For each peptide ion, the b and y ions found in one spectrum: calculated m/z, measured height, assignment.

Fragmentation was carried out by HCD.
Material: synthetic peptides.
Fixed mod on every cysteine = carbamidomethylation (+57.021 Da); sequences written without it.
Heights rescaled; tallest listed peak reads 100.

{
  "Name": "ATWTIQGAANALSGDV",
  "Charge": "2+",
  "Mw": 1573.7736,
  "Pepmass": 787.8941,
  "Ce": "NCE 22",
  "mz_array": [118.086,173.092,233.113,290.135,359.171,377.167,460.219,490.251,561.288,573.303,675.331,701.362,746.368,829.420,874.427,900.457,1002.485,1014.500,1085.537,1198.621,1285.654],
  "intensity_array": [17,7,38,32,9,100,42,37,21,43,32,32,52,29,71,32,78,16,58,38,11],
  "assignment": ["y1","b2","y2","y3","b3","y4","b4","y5","y6","b5","y7","b6","y8","b8","y10","b9","y11","b10","b11","b12","b13"]
}

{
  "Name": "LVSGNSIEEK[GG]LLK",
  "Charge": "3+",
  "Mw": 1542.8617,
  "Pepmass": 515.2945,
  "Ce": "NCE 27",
  "mz_array": [147.113,213.160,260.197,300.192,373.281,437.256,471.256,493.798,537.314,558.288,594.335,615.419,622.846,666.362,671.372,715.896,744.461,873.504,986.588,1073.620],
  "intensity_array": [16,31,10,2,7,1,1,1,3,11,8,10,8,100,1,23,18,58,13,10],
  "assignment": ["y1","b2","y2","b3","y3","y6++","b5","y7++","y8++","b6","y9++","y4","y10++","y11++","b7","y12++","y5","y6","y7","y8"]
}

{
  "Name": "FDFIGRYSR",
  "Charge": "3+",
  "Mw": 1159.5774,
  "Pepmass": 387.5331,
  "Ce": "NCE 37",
  "mz_array": [175.119,262.151,263.103,319.672,376.214,425.214,449.748,507.262,638.337,751.421],
  "intensity_array": [39,7,27,23,25,25,100,49,8,3],
  "assignment": ["y1","y2","b2","y5++","y6++","y3","y7++","y8++","y5","y6"]
}

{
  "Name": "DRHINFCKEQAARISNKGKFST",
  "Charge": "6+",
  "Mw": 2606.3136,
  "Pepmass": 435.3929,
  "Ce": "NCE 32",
  "mz_array": [120.066,205.101,207.098,261.643,272.135,318.664,334.192,354.166,357.843,392.198,400.857,403.563,409.194,472.214,482.261,491.272,522.278,536.261,539.282,542.935,555.641,600.783,604.841,608.984,609.641,636.321,640.359,704.389,709.361,768.910,783.390],
  "intensity_array": [47,23,4,5,33,46,2,2,1,13,7,3,100,5,6,2,17,3,13,4,3,2,3,4,4,14,6,2,5,3,7],
  "assignment": ["y1","b3++","y2","b4++","b2","b5++","y6++","y3","b8+++","b6++","b9+++","y11+++","b3","b7++","y4","y9++","b4","b8++","y5","b13+++","y15+++","b9++","y11++","y16+++","b15+++","b5","y12++","y13++","b18+++","y14++","b6"]
}

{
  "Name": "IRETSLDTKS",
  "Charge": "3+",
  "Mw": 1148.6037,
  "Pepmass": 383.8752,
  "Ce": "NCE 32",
  "mz_array": [106.050,234.145,270.192,282.155,335.193,399.235,450.219,500.283,563.304,587.315,815.426],
  "intensity_array": [9,55,19,3,45,13,70,29,11,100,3],
  "assignment": ["y1","y2","b2","y5++","y3","b3","y4","b4","y5","b5","b7"]
}

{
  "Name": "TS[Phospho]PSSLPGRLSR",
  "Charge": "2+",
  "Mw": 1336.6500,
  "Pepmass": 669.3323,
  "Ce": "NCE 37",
  "mz_array": [175.119,262.151,343.209,375.235,399.751,443.267,486.783,535.309,588.358,685.410,798.494,885.526,972.559],
  "intensity_array": [42,6,24,11,14,11,6,100,4,52,7,10,14],
  "assignment": ["y1","y2","y6++","y3","y7++","y8++","y9++","y10++","y5","y6","y7","y8","y9"]
}

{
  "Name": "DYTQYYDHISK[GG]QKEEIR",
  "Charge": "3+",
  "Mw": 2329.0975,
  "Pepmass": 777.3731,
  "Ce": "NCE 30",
  "mz_array": [175.119,279.098,288.203,380.145,417.246,508.204,522.793,546.288,566.309,622.852,671.267,674.383,691.381,748.894,802.442,830.426,911.958,975.987,1026.511,1044.580,1131.612,1244.696,1381.755],
  "intensity_array": [19,65,44,20,13,7,6,22,15,14,5,20,52,30,21,58,100,27,49,10,45,14,8],
  "assignment": ["y1","b2","y2","b3","y3","b4","y7++","y4","y8++","y9++","b5","y5","y10++","y11++","y6","y12++","y13++","y14++","y15++","y7","y8","y9","y10"]
}

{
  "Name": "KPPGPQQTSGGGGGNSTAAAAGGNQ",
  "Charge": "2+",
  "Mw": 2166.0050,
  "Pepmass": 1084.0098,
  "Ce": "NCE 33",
  "mz_array": [147.076,226.155,261.119,318.141,323.208,375.162,380.229,446.199,517.237,588.274,605.341,659.311,660.818,704.334,733.399,754.858,760.358,790.377,825.895,834.447,847.390,861.414,896.932,921.479,925.443,953.954,978.500,1010.975,1035.522,1092.543,1132.498,1149.565,1206.586,1320.629,1407.661,1434.620,1508.709],
  "intensity_array": [52,61,61,40,2,64,12,100,72,42,21,19,19,13,22,10,7,16,23,21,7,18,9,17,4,4,10,4,12,10,2,8,11,15,5,2,3],
  "assignment": ["y1","b2","y2","y3","b3","y4","b4","y5","y6","y7","b6","y8","b15++","b16++","b7","b17++","y9","b18++","b19++","b8","y10","b20++","b21++","b9","b22++","b23++","b10","b24++","b11","b12","y14","b13","b14","b15","b16","y18","b17"]
}

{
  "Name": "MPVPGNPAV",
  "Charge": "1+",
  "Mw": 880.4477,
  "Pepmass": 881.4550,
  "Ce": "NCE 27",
  "mz_array": [229.101,286.176,328.169,400.219,425.222,482.243,554.293,596.286,653.362,693.339,750.414,764.376],
  "intensity_array": [1,12,6,3,2,2,100,29,6,2,3,5],
  "assignment": ["b2","y3","b3","y4","b4","b5","y6","b6","y7","b7","y8","b8"]
}

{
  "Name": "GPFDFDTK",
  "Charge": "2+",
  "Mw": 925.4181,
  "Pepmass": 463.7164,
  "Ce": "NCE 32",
  "mz_array": [147.113,155.081,248.160,302.150,363.187,417.177,435.206,510.256,564.245,625.283,679.272,772.351],
  "intensity_array": [18,72,100,6,18,8,22,35,1,48,2,73],
  "assignment": ["y1","b2","y2","b3","y3","b4","y7++","y4","b5","y5","b6","y6"]
}

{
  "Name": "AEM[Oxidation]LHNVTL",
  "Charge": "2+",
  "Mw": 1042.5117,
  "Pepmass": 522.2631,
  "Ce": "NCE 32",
  "mz_array": [132.102,201.087,233.150,299.636,348.122,356.658,406.192,456.716,461.206,598.265,696.404,712.308,811.377,843.439,912.424,972.482],
  "intensity_array": [60,51,95,2,25,43,14,19,5,29,4,100,81,15,18,2],
  "assignment": ["y1","b2","y2","b5++","b3","b6++","b7++","b8++","b4","b5","y6","b6","b7","y7","b8","y8"]
}